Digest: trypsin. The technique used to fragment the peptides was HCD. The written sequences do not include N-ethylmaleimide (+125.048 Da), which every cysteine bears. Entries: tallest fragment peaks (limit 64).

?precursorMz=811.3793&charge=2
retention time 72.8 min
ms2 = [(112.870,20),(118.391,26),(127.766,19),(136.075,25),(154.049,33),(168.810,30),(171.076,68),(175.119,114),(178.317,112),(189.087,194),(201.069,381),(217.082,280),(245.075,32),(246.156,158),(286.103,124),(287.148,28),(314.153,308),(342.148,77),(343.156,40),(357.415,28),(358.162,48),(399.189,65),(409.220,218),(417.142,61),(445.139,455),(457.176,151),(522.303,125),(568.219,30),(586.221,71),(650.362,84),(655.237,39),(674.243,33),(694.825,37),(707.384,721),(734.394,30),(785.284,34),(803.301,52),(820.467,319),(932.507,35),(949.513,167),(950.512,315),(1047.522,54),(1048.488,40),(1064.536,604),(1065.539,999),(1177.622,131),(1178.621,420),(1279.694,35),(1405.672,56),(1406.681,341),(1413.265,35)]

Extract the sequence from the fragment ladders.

The precursor at m/z 811.3793, charge 2+, has a neutral mass of 1620.744 Da.

From a start of water plus a proton (19.018), the y ions read from the C-terminal end:
y1 175.119: +156.101 = R
y2 246.156: +71.037 = A
y3 409.220: +163.064 = Y
y4 522.303: +113.083 = L/I
y5 650.362: +128.059 = Q
y6 707.384: +57.022 = G
y7 820.467: +113.083 = L/I
y8 949.513: +129.046 = E
y9 1064.536: +115.023 = D
y10 1177.622: +113.086 = L/I
y11 1405.672: +228.050 = C(+125.05)
How far from the last y ion to MH+? 216.08 = a gap, perhaps D + T, or E + S

b ions: N-terminus first, starting mass one proton (1.007):
b2 217.082: +216.075 = a gap, perhaps D + T, or E + S
b3 445.139: +228.057 = C(+125.05)

What the steps support is [216.075 Da]CLDELGQLYAR; they leave the rest open. Read L as L or I.

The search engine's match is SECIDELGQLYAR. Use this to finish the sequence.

SE accounts for the 216.075 gap (calc. 216.075).
Whole peptide: calculated 1620.745 Da, measured 1620.744.

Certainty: confident, 99%
Fragment ions: Imm-Y (136.075); y1+ (175.119); a2+ (189.087); b2+ (217.082); int(DE) (245.075); y2+ (246.156); int(CI-CO) (314.153); int(CI) (342.148); int(IDE) (358.162); y3+ (409.220); a3+ (417.142); b3+ (445.139); int(CID) (457.176); y4+ (522.303); int(ECID) (586.221); y5+ (650.362); b5-H2O+ (655.237); y11-NH3++ (694.825); y6+ (707.384); y7+ (820.467); y8+ (949.513); y9+ (1064.536); y10+ (1177.622); y11+ (1405.672)